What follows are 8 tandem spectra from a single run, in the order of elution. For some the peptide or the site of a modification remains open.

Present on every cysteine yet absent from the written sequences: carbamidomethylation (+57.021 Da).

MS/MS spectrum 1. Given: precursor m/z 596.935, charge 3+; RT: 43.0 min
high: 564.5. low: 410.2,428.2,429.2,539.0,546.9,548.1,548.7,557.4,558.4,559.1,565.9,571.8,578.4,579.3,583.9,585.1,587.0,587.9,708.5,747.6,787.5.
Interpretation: no peptide assigned

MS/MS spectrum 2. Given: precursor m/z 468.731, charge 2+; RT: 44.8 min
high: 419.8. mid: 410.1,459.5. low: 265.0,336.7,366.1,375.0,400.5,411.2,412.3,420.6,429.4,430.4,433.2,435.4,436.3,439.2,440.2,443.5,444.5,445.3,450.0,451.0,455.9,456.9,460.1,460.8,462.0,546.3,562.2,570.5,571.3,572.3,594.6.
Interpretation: no confident match

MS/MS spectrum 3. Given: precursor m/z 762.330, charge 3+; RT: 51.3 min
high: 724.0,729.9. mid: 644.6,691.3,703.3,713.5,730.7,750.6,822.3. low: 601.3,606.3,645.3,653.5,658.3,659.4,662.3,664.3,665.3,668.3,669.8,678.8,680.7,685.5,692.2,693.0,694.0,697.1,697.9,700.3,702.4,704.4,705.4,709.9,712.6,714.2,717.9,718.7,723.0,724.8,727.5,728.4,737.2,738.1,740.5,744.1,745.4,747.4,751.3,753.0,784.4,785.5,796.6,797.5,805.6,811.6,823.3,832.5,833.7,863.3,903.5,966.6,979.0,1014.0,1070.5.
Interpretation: no peptide assigned

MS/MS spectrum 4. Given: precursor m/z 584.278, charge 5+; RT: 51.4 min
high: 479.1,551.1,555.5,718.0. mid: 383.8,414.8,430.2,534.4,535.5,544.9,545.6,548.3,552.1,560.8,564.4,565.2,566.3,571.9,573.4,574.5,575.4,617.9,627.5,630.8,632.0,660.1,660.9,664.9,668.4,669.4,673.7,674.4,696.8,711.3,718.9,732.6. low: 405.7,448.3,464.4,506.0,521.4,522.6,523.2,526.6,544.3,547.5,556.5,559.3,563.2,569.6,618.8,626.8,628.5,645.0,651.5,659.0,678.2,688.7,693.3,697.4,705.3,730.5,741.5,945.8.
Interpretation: no reliable match

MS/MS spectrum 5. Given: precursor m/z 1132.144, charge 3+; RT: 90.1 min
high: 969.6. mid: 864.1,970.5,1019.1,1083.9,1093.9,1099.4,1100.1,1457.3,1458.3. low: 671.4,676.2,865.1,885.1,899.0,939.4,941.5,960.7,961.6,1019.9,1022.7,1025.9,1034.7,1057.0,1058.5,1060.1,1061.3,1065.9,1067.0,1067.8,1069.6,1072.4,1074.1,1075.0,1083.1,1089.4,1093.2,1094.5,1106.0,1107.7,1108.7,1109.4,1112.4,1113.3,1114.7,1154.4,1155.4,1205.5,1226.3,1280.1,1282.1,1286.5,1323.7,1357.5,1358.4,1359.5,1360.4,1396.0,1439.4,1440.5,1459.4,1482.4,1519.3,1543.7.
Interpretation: GDADTKDES(ph)EETVPNPFSQLTDQELEEYK, 0.70; alternatively GDADT(ph)KDESEETVPNPFSQLTDQELEEYK, 0.15
Organism: Mus musculus
Fragment ions (best match): y16(2+) = 969.6, prec-H3PO4(3+) = 1099.4, b13 = 1457.3, b13 isotope = 1458.3, y14(2+) = 864.1, y17(2+) = 1019.1, y16-H2O(2+) = 960.7, b13-H3PO4 = 1359.5, y9 = 1154.4, b13-H3PO4 isotope = 1360.4, y18(2+) = 1069.6, y9 isotope = 1155.4, b24(2+) = 1357.5, y21(2+) = 1282.1

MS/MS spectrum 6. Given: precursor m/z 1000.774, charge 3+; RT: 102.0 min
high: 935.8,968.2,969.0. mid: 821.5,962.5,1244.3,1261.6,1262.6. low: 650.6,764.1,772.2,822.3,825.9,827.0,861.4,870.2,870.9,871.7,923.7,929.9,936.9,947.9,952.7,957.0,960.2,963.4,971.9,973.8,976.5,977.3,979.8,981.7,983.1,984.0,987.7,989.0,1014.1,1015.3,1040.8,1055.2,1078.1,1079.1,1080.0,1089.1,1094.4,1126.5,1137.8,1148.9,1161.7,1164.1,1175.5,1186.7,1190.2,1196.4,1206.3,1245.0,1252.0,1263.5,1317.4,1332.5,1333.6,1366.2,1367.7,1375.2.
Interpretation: none found

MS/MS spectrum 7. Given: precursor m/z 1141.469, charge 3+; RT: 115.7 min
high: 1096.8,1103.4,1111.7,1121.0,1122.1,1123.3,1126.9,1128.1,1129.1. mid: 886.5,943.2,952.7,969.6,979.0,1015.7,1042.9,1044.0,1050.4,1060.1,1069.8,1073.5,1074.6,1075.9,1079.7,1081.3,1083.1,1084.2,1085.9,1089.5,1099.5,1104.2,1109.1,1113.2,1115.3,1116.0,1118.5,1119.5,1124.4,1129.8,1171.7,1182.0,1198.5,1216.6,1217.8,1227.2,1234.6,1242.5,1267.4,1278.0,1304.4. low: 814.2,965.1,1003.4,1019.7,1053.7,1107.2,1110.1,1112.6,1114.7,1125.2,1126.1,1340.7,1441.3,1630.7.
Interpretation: not identified

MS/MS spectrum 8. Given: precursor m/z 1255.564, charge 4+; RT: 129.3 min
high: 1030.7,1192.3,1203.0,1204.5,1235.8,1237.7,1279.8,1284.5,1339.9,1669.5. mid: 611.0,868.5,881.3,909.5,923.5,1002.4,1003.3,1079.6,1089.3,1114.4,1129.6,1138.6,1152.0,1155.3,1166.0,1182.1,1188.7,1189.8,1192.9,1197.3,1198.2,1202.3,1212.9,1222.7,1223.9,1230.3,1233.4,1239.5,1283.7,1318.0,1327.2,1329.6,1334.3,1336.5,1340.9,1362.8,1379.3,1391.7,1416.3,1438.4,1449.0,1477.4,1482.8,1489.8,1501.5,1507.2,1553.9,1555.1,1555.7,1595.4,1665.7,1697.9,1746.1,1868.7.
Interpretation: no reliable match

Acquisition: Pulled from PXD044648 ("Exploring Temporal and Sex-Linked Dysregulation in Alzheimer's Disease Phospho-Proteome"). The sample derives from Mus musculus. Hippocampus lysed in 2% SDS with protease/phosphatase inhibitors, FASP digestion with LysC/trypsin, C18 desalting, TiO2 phosphopeptide enrichment; 300 ng injected, randomized; NanoAcquity UPLC with Orbitrap Elite LC-MS/MS. Recorded for this sample: material: hippocampus; time: 9 months of age; extract: TiO2-enriched phosphopeptides. Protease: trypsin. Spectra were acquired by CID fragmentation; the instrument was LTQ Orbitrap Elite. Expect fragment mass errors of up to 0.5 m/z.